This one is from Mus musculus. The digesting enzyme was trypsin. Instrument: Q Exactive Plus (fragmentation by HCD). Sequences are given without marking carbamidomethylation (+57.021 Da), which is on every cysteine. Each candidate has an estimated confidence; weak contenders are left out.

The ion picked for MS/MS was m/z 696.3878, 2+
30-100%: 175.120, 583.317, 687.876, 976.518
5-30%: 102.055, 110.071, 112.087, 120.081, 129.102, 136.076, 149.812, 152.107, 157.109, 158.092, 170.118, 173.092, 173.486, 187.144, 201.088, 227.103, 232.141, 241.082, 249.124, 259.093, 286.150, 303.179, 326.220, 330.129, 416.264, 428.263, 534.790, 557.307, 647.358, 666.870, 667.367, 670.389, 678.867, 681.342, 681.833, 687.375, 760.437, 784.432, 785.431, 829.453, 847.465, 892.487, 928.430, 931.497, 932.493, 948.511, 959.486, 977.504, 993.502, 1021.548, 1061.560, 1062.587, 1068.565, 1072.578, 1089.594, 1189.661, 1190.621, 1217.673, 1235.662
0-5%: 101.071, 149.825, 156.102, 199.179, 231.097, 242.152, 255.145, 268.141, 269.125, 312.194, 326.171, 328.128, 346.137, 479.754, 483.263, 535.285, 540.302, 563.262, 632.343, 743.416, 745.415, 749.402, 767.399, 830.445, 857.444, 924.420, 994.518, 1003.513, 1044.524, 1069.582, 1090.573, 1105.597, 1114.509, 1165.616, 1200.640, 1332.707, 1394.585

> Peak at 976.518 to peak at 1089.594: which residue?
A residue mass of 113.084, that of leucine or isoleucine (L/I), matches the observed gap of 113.076.

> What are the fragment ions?
687.876: prec-NH3²⁺, 175.120: y1, 976.518: b7, 1235.662: y9, 1021.548: y8, 416.264: y3, 303.179: y2, 102.055: E immonium, 1089.594: b8, 1217.673: b9, 120.081: F immonium, 892.487: y7, 1189.661: a9, 286.150: y2-NH3, 959.486: b7-NH3, 157.109: y1-H2O, 158.092: y1-NH3, 847.465: b6, 760.437: b5, 687.375: prec-H2O²⁺, 112.087: R-NH3 immonium, 647.358: b4, 829.453: b6-H2O, 1072.578: b8-NH3, 101.071: Q immonium, 242.152: internal LQ, 632.343: y5, 743.416: b5-NH3, 745.415: y6, 1200.640: b9-NH3, 830.445: b6-NH3, 483.263: b3-NH3, 479.754: b7-H2O²⁺, 1003.513: y8-H2O

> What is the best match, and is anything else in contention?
{"RK(+86.04)EFLSELQR": "fairly confident"}

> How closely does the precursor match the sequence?
The calculated value is m/z 696.3857, and the resulting error is +3.0 ppm.

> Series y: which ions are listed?
y1, y2, y3, y5, y6, y7, y8 and y9.